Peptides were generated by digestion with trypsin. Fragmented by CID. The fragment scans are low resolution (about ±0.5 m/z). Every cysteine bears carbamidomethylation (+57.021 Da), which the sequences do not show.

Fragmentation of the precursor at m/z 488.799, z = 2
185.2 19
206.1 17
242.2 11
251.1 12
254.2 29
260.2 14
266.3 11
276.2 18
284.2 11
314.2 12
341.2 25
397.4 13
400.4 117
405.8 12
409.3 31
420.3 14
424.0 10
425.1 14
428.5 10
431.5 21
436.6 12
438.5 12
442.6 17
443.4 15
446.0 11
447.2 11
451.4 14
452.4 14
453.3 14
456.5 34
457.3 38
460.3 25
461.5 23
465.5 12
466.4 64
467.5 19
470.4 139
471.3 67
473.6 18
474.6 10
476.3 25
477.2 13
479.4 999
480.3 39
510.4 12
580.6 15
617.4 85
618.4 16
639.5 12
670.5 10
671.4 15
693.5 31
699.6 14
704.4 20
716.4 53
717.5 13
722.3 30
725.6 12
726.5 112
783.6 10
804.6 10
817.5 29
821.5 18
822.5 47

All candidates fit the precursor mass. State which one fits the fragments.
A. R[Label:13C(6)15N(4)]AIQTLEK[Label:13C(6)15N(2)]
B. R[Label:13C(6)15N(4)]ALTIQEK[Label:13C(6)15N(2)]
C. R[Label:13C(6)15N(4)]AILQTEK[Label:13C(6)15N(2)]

Best fit: A
Series b and y, matched ions: 7 for A, 5 for B and 4 for C.

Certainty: 0.90
Labelled peaks: 479.4 is b4, 693.5 is b6, 722.3 is y6-NH3, 822.5 is b7